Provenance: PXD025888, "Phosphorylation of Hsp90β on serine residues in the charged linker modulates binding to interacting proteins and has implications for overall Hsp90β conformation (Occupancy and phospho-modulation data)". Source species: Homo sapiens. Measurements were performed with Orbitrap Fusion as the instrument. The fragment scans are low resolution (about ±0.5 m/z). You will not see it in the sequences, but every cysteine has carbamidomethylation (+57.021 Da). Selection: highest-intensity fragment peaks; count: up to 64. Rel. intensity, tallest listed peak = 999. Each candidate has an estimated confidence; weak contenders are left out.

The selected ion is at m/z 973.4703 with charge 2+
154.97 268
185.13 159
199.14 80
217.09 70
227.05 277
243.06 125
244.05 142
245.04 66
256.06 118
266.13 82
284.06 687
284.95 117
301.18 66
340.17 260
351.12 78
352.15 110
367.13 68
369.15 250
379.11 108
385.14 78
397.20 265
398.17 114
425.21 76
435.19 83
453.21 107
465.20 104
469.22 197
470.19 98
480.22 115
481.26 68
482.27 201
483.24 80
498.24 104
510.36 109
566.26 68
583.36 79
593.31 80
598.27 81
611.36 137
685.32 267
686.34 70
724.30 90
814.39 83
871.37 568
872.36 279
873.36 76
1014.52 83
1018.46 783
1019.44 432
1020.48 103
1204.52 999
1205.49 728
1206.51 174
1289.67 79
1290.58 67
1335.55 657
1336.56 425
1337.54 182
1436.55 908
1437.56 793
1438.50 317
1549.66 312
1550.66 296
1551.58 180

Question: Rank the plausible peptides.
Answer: GPELLTMWFGESEANVR[Label:13C(6)15N(4)], probability 0.98

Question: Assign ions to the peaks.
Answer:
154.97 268 b2
185.13 159 y1
199.14 80 n/a
217.09 70 n/a
227.05 277 n/a
243.06 125 n/a
244.05 142 n/a
245.04 66 n/a
256.06 118 a3
266.13 82 y2-H2O or b3-H2O
284.06 687 b3 or y2
284.95 117 n/a
301.18 66 n/a
340.17 260 n/a
351.12 78 n/a
352.15 110 n/a
367.13 68 n/a
369.15 250 a4
379.11 108 b4-H2O
385.14 78 n/a
397.20 265 b4
398.17 114 y3
425.21 76 n/a
435.19 83 n/a
453.21 107 n/a
465.20 104 n/a
469.22 197 y4
470.19 98 n/a
480.22 115 n/a
481.26 68 n/a
482.27 201 a5
483.24 80 n/a
498.24 104 n/a
510.36 109 b5
566.26 68 n/a
583.36 79 a6
593.31 80 b6-H2O
598.27 81 y5
611.36 137 b6
685.32 267 y6
686.34 70 y6 M+1
724.30 90 b7-H2O
814.39 83 y7
871.37 568 y8
872.36 279 y8 M+1
873.36 76 n/a
1014.52 83 n/a
1018.46 783 y9
1019.44 432 y9 M+1
1020.48 103 n/a
1204.52 999 y10
1205.49 728 y10 M+1
1206.51 174 n/a
1289.67 79 n/a
1290.58 67 n/a
1335.55 657 y11
1336.56 425 y11 M+1
1337.54 182 n/a
1436.55 908 y12
1437.56 793 y12 M+1
1438.50 317 n/a
1549.66 312 y13
1550.66 296 y13 M+1
1551.58 180 n/a

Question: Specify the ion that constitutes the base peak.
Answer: m/z 1204.52 is due to y10, that is, the last 10 residues (WFGESEANVR), charge 1+.